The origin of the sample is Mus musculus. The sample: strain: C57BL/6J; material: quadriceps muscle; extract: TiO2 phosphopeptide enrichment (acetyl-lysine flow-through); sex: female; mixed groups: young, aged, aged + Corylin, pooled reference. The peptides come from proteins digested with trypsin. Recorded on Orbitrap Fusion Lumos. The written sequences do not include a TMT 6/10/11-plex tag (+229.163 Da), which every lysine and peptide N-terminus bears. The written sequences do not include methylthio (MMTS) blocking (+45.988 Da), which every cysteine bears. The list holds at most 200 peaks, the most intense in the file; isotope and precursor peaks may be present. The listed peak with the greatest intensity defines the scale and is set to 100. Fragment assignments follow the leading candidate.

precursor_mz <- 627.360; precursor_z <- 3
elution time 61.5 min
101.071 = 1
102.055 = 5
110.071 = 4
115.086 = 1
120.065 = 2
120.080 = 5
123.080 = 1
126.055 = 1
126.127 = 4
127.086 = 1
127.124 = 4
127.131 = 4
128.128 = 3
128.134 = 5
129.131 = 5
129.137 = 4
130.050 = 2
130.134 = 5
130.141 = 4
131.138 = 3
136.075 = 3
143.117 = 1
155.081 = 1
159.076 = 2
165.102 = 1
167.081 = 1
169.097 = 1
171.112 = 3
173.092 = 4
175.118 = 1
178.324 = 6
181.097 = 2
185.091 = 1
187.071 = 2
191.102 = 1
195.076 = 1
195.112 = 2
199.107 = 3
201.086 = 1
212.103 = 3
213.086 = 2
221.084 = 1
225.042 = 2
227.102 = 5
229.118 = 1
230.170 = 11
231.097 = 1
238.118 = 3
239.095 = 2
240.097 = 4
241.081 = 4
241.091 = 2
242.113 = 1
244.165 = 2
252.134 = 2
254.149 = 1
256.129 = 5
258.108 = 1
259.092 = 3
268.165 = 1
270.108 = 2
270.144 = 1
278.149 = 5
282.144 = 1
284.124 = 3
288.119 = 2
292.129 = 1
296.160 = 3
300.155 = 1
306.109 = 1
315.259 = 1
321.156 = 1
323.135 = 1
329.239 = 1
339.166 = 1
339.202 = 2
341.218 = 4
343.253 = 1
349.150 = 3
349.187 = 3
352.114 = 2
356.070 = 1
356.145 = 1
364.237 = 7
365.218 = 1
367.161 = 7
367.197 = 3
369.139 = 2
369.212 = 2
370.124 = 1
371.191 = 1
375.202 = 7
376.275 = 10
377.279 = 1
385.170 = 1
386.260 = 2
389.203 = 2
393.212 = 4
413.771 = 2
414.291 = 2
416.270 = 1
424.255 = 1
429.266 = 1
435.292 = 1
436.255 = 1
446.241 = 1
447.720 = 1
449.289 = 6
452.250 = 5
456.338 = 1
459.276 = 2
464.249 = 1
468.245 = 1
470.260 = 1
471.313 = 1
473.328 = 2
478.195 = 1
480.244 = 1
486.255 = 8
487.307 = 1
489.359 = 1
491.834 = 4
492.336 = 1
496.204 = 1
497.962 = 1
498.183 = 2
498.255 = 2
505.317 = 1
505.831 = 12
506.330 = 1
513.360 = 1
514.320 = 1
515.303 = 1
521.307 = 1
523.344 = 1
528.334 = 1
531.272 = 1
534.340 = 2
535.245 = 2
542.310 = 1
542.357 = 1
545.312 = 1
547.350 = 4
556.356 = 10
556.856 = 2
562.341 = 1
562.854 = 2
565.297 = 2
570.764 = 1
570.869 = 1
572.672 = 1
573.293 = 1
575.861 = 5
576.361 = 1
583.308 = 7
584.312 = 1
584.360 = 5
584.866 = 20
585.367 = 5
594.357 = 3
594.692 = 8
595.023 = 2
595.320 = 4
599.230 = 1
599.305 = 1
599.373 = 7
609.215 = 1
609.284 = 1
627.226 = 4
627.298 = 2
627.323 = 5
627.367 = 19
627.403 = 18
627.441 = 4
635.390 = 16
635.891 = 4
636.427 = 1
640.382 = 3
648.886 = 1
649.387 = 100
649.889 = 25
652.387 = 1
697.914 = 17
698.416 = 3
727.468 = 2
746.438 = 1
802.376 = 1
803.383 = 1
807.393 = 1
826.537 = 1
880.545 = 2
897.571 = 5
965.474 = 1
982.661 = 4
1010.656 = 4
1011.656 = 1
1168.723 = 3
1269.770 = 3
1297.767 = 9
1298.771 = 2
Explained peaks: y1-H2O 102.055; y1 120.065; reporter 126.127; reporter 127.124; reporter 127.131; reporter 128.128; reporter 128.134; reporter 129.131; reporter 129.137; reporter 130.134; reporter 130.141; reporter 131.138; int. VA-CO 143.117; int. TG 159.076; int. VA 171.112; y2-H2O 173.092; int. PT-H2O 181.097; int. GE 187.071; y2 191.102; int. PP 195.112; int. PT 199.107; int. EP 227.102; int. LD 229.118; whole tag 230.170; int. PTA-H2O 252.134; int. TGE-H2O 270.108; int. PTA 270.144; int. PPT-H2O 278.149; int. GEP 284.124; int. TGE 288.119; int. PPT 296.160; a1 315.259; b1 343.253; b4^2 364.237; int. PPTA 367.197; y4-H2O 371.191; int. TGEP 385.170; y4 389.203; int. PPPT 393.212; b5^2 413.771; b6^2 449.289; int. PPPTA 464.249; y5-H2O 468.245; y5 486.255; b7^2 505.831; b7^2+i 506.330; b8-H2O^2 547.350; b8^2 556.356; b8^2+i 556.856; y6-H2O 565.297; b9-H2O^2 575.861; b9-H2O^2+i 576.361; y6 583.308; y6+i 584.312; b9^2 584.866; b9^2+i 585.367; b10-H2O^2 640.382; b10^2 649.387; b10^2+i 649.889; b11^2 697.914; b11^2+i 698.416; b4 727.468; b12^2 746.438; b5 826.537; b6-NH3 880.545; b6 897.571; a7 982.661; b7 1010.656; b7+i 1011.656; b9 1168.723; a10 1269.770; b10 1297.767; b10+i 1298.771
Ranked matches:
#1 LRLDVAITGEPPPTAT (99%)
PTMs: only the fixed ones
Monoisotopic mass: 1879.0618 Da
Bond coverage: 12 of 15
Organism: Mus musculus
Stretches of unproven order: R2-D4, P13-T14